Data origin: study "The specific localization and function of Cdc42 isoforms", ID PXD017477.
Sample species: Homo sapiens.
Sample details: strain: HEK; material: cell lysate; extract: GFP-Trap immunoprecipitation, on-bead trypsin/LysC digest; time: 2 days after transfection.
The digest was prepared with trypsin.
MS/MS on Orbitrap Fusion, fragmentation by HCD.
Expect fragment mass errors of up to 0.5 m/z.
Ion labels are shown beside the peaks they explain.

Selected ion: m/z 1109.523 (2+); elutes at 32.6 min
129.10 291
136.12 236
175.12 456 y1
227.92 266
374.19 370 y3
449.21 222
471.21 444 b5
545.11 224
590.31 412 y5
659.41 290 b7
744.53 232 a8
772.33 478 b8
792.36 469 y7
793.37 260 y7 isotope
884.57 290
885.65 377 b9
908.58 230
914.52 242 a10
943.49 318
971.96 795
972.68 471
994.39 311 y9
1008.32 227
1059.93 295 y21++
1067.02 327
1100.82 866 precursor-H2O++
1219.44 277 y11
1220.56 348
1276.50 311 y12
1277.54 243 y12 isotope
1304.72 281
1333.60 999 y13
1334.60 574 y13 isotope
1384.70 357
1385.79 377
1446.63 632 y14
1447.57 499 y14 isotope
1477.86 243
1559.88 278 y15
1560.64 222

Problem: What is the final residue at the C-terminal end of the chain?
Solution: Arginine [R].

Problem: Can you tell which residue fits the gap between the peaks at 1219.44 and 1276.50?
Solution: The match is glycine (G): gap 57.06, residue mass 57.02.

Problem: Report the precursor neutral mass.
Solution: 2217.031 Da. Working: subtract the proton mass 1.00728 from the m/z, then multiply by 2.

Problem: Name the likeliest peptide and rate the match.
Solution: VKGADGMILGGPQSDSDTDAQR
Estimated probability: 99%

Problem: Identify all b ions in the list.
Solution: b5, b7, b8 and b9.

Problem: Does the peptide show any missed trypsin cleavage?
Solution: Yes; the enzyme missed 1, after K2.

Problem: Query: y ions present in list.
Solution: y1, y3, y5, y7, y9, y11, y12, y13, y14, y15 and y21.

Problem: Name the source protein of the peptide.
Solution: ATPase family gene 2 protein homolog A (AFG2A, Q8NB90), residues 195 to 216.